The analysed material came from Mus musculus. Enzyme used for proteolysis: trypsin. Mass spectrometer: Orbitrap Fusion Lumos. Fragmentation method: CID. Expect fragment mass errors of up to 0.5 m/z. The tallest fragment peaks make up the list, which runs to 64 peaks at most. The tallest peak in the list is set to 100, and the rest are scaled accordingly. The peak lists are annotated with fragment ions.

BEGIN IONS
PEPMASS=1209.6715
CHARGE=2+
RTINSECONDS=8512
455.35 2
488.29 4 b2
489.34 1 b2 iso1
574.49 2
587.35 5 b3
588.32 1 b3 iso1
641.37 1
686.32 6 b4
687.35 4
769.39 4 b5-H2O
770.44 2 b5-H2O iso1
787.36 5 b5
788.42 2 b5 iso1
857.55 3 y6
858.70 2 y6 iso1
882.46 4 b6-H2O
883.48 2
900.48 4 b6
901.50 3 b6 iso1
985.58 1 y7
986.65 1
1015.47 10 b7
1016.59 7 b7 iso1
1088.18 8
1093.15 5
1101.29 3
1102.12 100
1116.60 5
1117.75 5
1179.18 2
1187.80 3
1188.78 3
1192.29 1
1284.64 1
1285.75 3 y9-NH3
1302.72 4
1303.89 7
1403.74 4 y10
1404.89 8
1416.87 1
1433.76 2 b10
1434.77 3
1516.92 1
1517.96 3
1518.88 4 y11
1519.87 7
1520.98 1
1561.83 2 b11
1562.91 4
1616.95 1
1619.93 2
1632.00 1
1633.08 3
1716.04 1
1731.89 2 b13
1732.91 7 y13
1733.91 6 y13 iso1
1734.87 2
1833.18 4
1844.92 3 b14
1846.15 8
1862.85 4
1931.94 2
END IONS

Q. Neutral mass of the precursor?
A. First m/z − 1.00728, then × 2: 2417.328 Da.

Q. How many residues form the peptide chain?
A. 17 residues long.

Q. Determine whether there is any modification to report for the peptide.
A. Yes - a TMT 6/10/11-plex tag on the N-terminus and a TMT 6/10/11-plex tag on K15.

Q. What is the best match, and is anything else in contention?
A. [+229.1629]-EEVVTIDTWMQGLLK[+229.1629]PT 0.99

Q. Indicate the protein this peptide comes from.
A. Glutathione S-transferase P 2 (Gstp2, P46425), residues 31 to 47; it is shared, with other genes numbering 1.

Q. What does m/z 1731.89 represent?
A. At m/z 1731.89 the ion is b13, which denotes the first 13 residues (EEVVTIDTWMQGL), charge 1+.